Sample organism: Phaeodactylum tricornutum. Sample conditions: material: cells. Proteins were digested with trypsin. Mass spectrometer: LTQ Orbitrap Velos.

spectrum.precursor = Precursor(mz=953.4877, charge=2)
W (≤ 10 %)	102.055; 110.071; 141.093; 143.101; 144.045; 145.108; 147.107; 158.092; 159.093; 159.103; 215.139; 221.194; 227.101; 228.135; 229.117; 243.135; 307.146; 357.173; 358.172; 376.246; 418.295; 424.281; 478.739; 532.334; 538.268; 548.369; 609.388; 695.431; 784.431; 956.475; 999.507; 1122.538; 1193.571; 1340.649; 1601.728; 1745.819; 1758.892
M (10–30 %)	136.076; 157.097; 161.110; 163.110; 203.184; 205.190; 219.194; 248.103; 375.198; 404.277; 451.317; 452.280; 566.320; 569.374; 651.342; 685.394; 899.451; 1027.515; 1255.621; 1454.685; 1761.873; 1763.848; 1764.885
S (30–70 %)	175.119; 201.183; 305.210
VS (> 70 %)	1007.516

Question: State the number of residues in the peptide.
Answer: It contains 14 residues.

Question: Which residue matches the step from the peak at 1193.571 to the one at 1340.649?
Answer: The two peaks differ by 147.078; this matches phenylalanine (F), residue mass 147.068.

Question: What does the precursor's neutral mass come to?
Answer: 1904.961 Da, where the mass equals 2 times (m/z − 1.00728).

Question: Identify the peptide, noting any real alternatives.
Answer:
- (itraq8)-FNFADGAVELYAER - 0.99

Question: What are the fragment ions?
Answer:
- 175.119: y1
- 375.198: y3
- 538.268: y4
- 651.342: y5
- 1007.516: y9
- 1122.538: y10
- 1193.571: y11
- 1340.649: y12
- 1454.685: y13
- 452.280: b1
- 566.320: b2
- 784.431: b4
- 899.451: b5
- 956.475: b6
- 1027.515: b7
- 1255.621: b9
- 158.092: y1-NH3
- 358.172: y3-NH3
- 424.281: a1
- 685.394: a3
- 215.139: int EL-CO
- 228.135: int GAV
- 229.117: int VE
- 243.135: int EL
- 357.173: int GAVE
- 102.055: imm. E
- 136.076: imm. Y
- 305.210: tag ion

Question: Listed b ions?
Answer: b1, b2, b4, b5, b6, b7 and b9.